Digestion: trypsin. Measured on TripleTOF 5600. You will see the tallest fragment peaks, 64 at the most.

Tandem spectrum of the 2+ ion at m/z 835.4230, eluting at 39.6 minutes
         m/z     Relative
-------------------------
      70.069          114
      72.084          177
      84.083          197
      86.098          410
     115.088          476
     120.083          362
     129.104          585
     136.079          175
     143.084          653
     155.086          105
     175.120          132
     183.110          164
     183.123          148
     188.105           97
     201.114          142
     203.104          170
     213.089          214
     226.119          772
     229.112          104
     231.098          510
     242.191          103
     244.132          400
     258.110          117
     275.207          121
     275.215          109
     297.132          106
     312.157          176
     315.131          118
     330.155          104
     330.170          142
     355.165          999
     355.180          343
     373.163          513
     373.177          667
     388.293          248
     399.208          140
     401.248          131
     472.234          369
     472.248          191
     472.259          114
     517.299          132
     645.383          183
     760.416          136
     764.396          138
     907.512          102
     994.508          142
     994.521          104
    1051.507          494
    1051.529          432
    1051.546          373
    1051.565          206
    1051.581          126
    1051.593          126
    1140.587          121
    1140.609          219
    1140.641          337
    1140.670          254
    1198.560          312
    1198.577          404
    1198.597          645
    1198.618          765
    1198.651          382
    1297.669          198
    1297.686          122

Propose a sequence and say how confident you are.
(carb)-VTEVFGSFDAADLKK - 85%; or another sequence or form - 15%

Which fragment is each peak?
mz,ion
86.10,imm(L/I)
115.09,a1
120.08,imm(F)
129.10,y1-H2O
143.08,b1
203.10,int TE-CO
213.09,int TE-H2O
226.12,b2-H2O
231.10,int TE
244.13,b2
258.11,int DAA
275.21,y2
312.16,int TEV-H2O
330.17,int TEV
355.17,b3-H2O
373.18,b3
388.29,y3
472.23,b4
645.38,y6
760.42,y7
764.40,y14^2
994.52,y9
1051.55,y10
1198.62,y11
1297.69,y12